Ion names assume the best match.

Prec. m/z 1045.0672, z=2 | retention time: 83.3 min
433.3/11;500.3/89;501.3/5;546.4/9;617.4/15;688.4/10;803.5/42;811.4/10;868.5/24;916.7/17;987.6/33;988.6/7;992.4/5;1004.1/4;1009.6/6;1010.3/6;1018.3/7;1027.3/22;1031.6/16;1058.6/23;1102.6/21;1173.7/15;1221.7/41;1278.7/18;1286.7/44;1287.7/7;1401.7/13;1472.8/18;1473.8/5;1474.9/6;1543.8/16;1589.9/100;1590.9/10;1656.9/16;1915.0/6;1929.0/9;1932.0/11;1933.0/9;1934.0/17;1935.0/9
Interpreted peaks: 500.3 y4; 811.4 y7 +PVD; 868.5 y8 +G; 1031.6 y9 +Y; 1102.6 y10 +A; 1173.7 y11 +A; 1286.7 y12 +L; 1401.7 y13 +D; 1472.8 y14 +A; 1543.8 y15 +A; 1656.9 y16 +L; 433.3 b1 +[TMTpro]-Q; 546.4 b2 +L; 617.4 b3 +A; 688.4 b4 +A; 803.5 b5 +D; 916.7 b6 +L; 987.6 b7 +A; 1058.6 b8 +A; 1221.7 b9 +Y; 1278.7 b10 +G; 1474.9 b12 +PV; 1589.9 b13 +D; 1915.0 b16 +PVE; 501.3 y4+i; 988.6 b7+i; 1287.7 y12+i; 1473.8 y14+i; 1590.9 b13+i
Best match: [TMTpro]-QLAADLAAYGPVDPVER
Certainty: high
Explained intensity: 86%; Cleavages seen: 13 of 16; From protein: AAA+ ATPase domain-containing protein (KY5_5107c, A0A291QFB1); Precursor neutral mass: 2088.120 Da

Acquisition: Sample source (organism): Streptomyces formicae. Sample details: material: whole-cell biomass; medium: SFM agar; time: 5 days growth. Enzyme: trypsin. Instrument: Orbitrap Eclipse, CID. Expect fragment mass errors of up to 0.5 m/z.